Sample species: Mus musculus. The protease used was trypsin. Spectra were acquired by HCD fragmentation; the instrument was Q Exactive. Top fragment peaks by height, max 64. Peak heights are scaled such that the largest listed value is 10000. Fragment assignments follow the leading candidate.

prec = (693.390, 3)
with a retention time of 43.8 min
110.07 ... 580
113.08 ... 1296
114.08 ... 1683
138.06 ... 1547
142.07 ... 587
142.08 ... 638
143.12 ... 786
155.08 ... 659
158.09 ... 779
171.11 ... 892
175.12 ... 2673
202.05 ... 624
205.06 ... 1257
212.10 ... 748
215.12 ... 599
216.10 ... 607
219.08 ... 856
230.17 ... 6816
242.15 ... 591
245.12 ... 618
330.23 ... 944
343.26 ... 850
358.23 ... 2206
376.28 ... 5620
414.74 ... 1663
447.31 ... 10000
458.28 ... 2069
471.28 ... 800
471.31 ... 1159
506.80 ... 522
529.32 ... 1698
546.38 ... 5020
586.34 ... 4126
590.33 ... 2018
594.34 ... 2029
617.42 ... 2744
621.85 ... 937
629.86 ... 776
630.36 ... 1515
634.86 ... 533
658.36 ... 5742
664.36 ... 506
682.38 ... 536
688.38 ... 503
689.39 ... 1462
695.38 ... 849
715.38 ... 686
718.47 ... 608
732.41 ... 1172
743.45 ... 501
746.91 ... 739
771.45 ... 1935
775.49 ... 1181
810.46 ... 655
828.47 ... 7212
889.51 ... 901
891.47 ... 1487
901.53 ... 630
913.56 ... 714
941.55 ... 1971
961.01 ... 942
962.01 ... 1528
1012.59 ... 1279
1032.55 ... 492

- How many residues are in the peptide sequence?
  Residue count: 16.

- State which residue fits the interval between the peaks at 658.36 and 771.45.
  Peak-to-peak difference 113.09; matches leucine or isoleucine (L/I), residue mass 113.08.

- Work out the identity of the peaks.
  y_1 +K[TMT6plex] 376.28, y_2 +A 447.31, y_3 +V 546.38, y_4 +A 617.42, y_5 +T 718.47, y_6 +G 775.49, b_1 +[TMT6plex]-K[Succinyl] 458.28, b_2 +A 529.32, b_3 +E 658.36, b_4 +I 771.45, b_5 +G 828.47, b_5^2 414.74, b_6 +I 941.55, b_6^2 471.28, b_7 +A 1012.59, b_7^2 506.80, y_8-H2O 901.53, b_5-H2O 810.46, a_3 630.36, a_4 743.45, a_6 913.56, internal-IG-CO 143.12, internal-IG 171.11, internal-M[Oxidation]G 205.06, internal-AM[Oxidation] 219.08, internal-GIA 242.15, intact tag 230.17

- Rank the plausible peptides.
  [TMT6plex]-K[Succinyl]AEIGIAM[Oxidation]GSGTAVAK[TMT6plex]
ID confidence: 90%

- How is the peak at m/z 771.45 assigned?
  You are looking at b_4 at m/z 771.45, which corresponds to the first 4 residues (KAEI), charge 1+.